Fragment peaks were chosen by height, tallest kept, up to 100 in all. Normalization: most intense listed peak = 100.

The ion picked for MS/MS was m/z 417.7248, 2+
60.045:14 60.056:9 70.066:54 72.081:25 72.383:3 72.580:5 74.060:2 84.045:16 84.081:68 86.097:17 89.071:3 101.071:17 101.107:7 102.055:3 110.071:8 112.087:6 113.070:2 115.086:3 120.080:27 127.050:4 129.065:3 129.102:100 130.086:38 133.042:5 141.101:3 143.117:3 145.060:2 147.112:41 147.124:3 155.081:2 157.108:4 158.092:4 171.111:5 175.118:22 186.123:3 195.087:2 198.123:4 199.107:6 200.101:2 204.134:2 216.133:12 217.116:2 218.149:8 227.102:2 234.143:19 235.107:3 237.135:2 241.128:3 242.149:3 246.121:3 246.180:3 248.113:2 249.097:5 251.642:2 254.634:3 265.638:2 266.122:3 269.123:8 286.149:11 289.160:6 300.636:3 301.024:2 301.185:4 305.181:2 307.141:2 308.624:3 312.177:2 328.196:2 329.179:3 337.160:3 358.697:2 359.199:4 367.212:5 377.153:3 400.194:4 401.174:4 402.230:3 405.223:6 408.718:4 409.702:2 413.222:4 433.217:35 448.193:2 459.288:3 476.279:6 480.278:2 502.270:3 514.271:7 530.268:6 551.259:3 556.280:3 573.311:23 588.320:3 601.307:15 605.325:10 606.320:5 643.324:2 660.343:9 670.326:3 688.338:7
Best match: REFPASK (confident)
Precursor error: -5.4 ppm; Matched intensity: 63%; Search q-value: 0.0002; Protein match: Signal transduction response regulator, receiver domain (NITMOv2_0172, A0A0K2G7M4); Residues: 69-75; Observed mass: 833.435 Da; Order taken from the database: R1-E2
Ion assignments: y1 147.112, y2 234.143, y3 305.181, y4 402.230, b2 286.149, b3 433.217, b4 530.268, b4^2 265.638, b5 601.307, b6 688.338, y1-18 129.102, y1-17 130.086, y2-18 216.133, y2-17 217.116, b2-17 269.123, b6-18 670.326, a3 405.223, a5 573.311, a6 660.343, p-18^2 408.718, imm S 60.045, imm P 70.066, imm E-18 84.045, imm K-17 84.081, imm K 101.107, imm E 102.055, imm R-17 112.087, imm F 120.080

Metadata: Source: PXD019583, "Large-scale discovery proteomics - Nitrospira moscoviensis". The sample is from Nitrospira moscoviensis. Conditions of this sample: run type: fraction series; strain: M-1; genome: NZ_CP011801.1; material: cells; medium: NOB mineral salts medium with nitrite; setting: membrane bioreactor, steady state; extract: soluble protein fraction, high pH reversed-phase fractionated; fraction: high pH fraction 2. Proteins were digested with trypsin. Source instrument: Q Exactive.